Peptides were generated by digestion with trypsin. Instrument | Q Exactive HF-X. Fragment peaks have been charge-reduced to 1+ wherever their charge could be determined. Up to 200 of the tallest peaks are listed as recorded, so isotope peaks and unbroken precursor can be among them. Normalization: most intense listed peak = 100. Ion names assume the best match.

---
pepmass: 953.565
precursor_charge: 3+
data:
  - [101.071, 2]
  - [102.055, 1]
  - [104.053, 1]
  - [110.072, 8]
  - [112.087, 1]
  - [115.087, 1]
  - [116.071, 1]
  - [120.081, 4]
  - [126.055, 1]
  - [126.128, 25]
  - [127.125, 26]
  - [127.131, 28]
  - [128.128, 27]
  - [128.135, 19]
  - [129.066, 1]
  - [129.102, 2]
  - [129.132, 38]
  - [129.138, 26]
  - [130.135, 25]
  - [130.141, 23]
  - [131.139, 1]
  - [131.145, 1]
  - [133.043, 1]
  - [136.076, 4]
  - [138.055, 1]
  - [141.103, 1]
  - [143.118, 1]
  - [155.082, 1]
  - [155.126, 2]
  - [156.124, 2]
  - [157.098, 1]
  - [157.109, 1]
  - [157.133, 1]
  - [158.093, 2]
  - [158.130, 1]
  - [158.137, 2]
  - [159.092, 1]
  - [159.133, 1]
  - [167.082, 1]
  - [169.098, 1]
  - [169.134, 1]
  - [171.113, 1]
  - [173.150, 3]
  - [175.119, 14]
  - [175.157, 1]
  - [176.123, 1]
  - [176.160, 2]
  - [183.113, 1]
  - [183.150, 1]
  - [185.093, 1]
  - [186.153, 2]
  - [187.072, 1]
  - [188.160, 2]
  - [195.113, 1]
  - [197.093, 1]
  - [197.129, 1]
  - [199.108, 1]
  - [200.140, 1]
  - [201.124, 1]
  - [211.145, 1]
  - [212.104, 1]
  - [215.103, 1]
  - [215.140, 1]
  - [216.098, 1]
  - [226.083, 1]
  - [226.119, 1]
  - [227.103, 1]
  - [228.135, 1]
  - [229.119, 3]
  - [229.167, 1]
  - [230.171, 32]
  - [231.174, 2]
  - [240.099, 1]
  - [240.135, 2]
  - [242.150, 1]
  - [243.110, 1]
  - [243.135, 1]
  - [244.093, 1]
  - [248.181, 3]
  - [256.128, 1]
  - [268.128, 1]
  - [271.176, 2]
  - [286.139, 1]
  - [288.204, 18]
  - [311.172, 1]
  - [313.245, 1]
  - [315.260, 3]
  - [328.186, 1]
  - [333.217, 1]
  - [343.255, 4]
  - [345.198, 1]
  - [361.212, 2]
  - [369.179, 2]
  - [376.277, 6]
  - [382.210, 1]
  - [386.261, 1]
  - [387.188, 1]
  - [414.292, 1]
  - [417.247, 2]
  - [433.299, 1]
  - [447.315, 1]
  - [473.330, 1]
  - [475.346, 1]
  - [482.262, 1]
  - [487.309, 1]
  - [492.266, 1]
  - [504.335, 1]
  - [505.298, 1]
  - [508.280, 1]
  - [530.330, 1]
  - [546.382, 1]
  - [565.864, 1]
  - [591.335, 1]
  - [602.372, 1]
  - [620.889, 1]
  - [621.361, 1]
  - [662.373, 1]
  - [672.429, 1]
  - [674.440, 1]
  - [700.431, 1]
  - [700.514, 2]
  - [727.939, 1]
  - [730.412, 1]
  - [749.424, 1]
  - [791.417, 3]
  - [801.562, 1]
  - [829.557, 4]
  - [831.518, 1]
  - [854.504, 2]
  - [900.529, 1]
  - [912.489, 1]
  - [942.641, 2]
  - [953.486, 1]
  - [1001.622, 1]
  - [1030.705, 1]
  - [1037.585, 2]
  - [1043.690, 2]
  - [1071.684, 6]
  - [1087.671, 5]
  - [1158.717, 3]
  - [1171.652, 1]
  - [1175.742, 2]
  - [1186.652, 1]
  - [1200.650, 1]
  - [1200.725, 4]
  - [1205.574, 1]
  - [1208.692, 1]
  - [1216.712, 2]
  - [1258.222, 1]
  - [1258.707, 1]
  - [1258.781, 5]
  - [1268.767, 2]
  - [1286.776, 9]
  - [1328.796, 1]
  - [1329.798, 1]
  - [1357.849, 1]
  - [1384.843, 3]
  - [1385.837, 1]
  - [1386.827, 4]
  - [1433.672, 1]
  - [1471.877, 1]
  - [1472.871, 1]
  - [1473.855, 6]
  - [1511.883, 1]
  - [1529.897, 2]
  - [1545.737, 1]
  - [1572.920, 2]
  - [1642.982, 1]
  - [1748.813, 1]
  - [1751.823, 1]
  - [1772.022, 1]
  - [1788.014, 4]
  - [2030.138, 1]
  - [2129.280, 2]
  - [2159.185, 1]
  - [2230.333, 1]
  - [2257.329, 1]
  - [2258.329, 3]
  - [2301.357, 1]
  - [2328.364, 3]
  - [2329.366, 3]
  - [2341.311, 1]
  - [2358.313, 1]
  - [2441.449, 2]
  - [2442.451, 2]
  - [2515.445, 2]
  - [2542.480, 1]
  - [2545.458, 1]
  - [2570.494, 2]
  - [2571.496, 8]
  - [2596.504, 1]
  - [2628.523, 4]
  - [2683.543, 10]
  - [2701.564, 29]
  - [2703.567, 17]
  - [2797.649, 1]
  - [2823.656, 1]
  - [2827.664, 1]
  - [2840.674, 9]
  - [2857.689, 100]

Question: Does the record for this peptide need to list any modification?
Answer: Yes; a TMT 6/10/11-plex tag on the N-terminus, a TMT 6/10/11-plex tag on K2 and a TMT 6/10/11-plex tag on K13.

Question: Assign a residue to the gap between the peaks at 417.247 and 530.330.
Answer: Between the peaks lies a gap of 113.083, matching leucine or isoleucine (L/I), for which the residue mass is 113.084.

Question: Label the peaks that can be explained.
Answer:
mz,ion
175.119,y1 +R
288.204,y2 +L
417.247,y3 +E
530.330,y4 +I
730.412,y6 +EA
1087.671,y7 +K(tmt)
1216.712,y8 +E
1329.798,y9 +L
1386.827,y10 +G
1473.855,y11 +S
1572.920,y12 +V
1788.014,y14 +SQ
2030.138,y16 +LE
2159.185,y17 +E
343.255,b1 +(tmt)-L
700.514,b2 +K(tmt)
829.557,b3 +E
942.641,b4 +L
1071.684,b5 +E
1158.717,b6 +S
1286.776,b7 +Q
1529.897,b10 +VSG
1642.982,b11 +L
1772.022,b12 +E
2129.280,b13 +K(tmt)
2258.329,b14 +E
2571.496,b17 +AIE
157.109,y1-H2O
158.093,y1-NH3
271.176,y2-NH3
1268.767,b7-H2O
727.939,b9-H2O²⁺
1511.883,b10-H2O
315.260,a1
801.562,a3
1043.690,a5
1258.781,a7
2230.333,a14
387.188,internal SGLE
101.071,immonium Q
102.055,immonium E
112.087,immonium R-NH3
230.171,tag ion
126.128,reporter
127.125,reporter
127.131,reporter
128.128,reporter
128.135,reporter
129.132,reporter
129.138,reporter
130.135,reporter
130.141,reporter
131.139,reporter
131.145,reporter
176.123,y1 isotope
231.174,tag ion isotope

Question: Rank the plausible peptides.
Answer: (tmt)-LK(tmt)ELESQVSGLEK(tmt)EAIELR, probability 0.99

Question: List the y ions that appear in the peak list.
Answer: y1, y2, y3, y4, y6, y7, y8, y9, y10, y11, y12, y14, y16 and y17.

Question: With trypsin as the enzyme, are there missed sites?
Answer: Missed sites: 2, after K2 and K13.

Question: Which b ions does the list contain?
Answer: b1, b2, b3, b4, b5, b6, b7, b10, b11, b12, b13, b14 and b17.